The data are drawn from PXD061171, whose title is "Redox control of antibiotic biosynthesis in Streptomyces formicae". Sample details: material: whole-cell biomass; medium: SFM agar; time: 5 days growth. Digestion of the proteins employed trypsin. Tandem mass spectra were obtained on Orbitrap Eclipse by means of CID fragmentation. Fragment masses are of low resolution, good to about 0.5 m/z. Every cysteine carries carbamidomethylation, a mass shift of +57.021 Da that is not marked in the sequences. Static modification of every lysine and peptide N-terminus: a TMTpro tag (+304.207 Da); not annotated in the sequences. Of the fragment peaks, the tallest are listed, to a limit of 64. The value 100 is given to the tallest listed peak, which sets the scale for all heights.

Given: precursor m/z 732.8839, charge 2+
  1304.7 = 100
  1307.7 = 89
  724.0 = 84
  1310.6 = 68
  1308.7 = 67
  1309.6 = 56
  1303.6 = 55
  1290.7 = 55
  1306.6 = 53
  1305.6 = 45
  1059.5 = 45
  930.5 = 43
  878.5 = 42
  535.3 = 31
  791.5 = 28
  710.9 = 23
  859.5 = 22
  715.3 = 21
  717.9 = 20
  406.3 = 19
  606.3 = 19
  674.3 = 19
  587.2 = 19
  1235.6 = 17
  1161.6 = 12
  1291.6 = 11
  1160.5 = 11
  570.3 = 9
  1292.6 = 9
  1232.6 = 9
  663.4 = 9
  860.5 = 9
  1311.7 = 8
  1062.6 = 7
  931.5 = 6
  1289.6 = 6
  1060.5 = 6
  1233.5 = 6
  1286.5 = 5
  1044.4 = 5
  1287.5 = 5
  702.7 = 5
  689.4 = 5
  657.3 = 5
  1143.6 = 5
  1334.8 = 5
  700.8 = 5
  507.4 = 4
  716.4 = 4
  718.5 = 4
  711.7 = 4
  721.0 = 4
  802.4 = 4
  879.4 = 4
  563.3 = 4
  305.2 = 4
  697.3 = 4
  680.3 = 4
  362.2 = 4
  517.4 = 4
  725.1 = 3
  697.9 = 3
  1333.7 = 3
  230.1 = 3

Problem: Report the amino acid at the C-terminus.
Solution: Arginine [R].

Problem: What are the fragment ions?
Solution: 406.3: b(1); 507.4: a(2); 517.4: b(2)-H2O; 535.3: b(2); 570.3: y(5)-NH3; 587.2: y(5); 606.3: b(3); 657.3: y(6)-NH3; 663.4: b(4); 674.3: y(6); 724.0: p-H2O++; 791.5: b(5); 802.4: y(7); 859.5: y(8); 878.5: b(6); 879.4: b(6) isotope; 930.5: y(9); 931.5: y(9) isotope; 1059.5: y(10); 1060.5: y(10) isotope; 1062.6: b(8); 1143.6: b(9)-H2O; 1161.6: b(9); 1290.7: b(10); 1291.6: b(10) isotope

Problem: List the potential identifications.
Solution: TEAGQSPSVER
Est. probability: 99%

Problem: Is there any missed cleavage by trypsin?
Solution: The peptide contains none.

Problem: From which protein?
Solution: methylmalonyl-CoA mutase (KY5_0406, A0A291Q1Q7), residues 575 to 585.